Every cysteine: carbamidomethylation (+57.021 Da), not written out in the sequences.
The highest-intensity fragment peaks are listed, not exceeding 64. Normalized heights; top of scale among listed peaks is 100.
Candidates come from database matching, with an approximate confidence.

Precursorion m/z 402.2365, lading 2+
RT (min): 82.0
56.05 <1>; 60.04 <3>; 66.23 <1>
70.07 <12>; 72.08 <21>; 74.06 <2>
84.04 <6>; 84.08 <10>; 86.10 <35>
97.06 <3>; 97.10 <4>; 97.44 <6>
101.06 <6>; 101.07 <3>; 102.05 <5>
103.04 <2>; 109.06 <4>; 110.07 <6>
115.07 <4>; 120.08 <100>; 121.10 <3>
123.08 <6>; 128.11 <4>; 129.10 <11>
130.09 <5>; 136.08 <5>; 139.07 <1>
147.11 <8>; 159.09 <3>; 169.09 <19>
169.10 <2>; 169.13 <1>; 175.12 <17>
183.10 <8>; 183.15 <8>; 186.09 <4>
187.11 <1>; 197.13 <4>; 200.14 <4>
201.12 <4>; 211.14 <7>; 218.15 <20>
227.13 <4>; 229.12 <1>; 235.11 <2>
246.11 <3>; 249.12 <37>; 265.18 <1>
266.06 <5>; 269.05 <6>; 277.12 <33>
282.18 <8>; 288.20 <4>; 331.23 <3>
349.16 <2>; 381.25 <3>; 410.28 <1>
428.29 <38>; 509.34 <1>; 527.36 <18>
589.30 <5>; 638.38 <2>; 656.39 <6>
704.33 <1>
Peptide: FEVPIAK (prob. 99%)
Formula: C39H62N8O10
Calculated monoisotopic mass: 802.4589 Da
Explained intensity: 73%
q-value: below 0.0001
Protein: COMM domain-containing protein 5 (Commd5, Q8R395)
Protein positions: 190-196
Protein's organism: Mus musculus
Order not fixed by the main ion series: none
Fragment matches:
* 120.08 = imm. F
* 428.29 = y4
* 249.12 = a2
* 86.10 = imm. L/I
* 277.12 = b2
* 72.08 = imm. V
* 218.15 = y2
* 527.36 = y5
* 70.07 = imm. P
* 129.10 = y1-H2O
* 84.08 = imm. K-NH3
* 282.18 = PIA internal
* 147.11 = y1
* 183.15 = PI-CO internal
* 211.14 = PI internal
* 84.04 = imm. E-H2O
* 656.39 = y6
* 102.05 = imm. E
* 130.09 = y1-NH3
* 197.13 = VP internal
* 201.12 = y2-NH3
* 200.14 = y2-H2O
* 331.23 = y3
* 381.25 = VPIA internal
* 638.38 = y6-H2O
* 169.13 = VP-CO internal
* 410.28 = y4-H2O
* 229.12 = EV internal

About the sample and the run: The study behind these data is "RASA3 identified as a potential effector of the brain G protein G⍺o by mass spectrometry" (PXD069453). Source organism: Mus musculus. Experimental condition: material: whole brain lysate immunoprecipitate; treatment: control IgG IP; extract: gel plug in-gel tryptic digest. Proteolytic enzyme: trypsin. Spectra from Q Exactive Plus, fragmentation method HCD.